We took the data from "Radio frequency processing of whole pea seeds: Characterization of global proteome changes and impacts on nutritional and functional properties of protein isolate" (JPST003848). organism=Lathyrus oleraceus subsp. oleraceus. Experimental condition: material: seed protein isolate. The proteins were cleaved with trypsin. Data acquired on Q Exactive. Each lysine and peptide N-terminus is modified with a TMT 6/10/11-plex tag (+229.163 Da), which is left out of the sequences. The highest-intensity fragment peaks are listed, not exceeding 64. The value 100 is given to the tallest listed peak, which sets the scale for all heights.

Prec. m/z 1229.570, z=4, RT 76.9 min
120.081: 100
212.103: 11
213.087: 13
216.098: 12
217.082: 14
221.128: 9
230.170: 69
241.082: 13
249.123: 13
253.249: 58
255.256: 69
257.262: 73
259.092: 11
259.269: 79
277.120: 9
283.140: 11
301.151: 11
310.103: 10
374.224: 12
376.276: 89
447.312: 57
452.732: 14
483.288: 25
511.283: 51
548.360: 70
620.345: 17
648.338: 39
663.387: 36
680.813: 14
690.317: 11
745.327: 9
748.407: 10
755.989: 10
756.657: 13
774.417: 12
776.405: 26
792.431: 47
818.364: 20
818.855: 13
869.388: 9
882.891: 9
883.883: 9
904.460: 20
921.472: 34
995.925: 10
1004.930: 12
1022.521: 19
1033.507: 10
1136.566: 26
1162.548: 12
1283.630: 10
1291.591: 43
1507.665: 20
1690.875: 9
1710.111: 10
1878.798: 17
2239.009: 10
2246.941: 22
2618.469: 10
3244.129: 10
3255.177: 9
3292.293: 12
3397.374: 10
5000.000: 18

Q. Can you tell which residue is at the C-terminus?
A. Lysine (K).

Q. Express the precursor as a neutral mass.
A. First m/z − 1.00728, then × 4: 4914.251 Da.

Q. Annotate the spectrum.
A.
mz,ion
120.08,imm(F)
216.10,int(NT)
217.08,int(ES)
221.13,int(TF-CO)
230.17,cleaved tag
241.08,int(EE-H2O)
249.12,int(TF)
259.09,int(EE)
277.12,int(EF)
283.14,int(NSV-H2O)
301.15,int(NSV)
374.22,b2
376.28,y1
447.31,y2
452.73,b6++
483.29,a3
511.28,b3
548.36,y3
620.35,a4
648.34,b4
663.39,y4
680.81,b10-H2O++
745.33,b11-H2O++
748.41,a5
755.99,b18+++
774.42,y5-H2O
776.41,b5
792.43,y5
818.86,b12++
882.89,b13++
904.46,b6
921.47,y6
995.93,b15-NH3++
1022.52,y7
1033.51,b7
1136.57,y8
1162.55,b8
1283.63,y9
1291.59,b9
1507.67,b11
1878.80,b14

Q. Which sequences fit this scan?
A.
1) SGHHQQEEESEEQNEGNSVLSGFSSEFLAQTFNTEEDTAK	0.99

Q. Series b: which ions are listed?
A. b2, b3, b4, b5, b6, b7, b8, b9, b11, b12, b13, b14 and b18.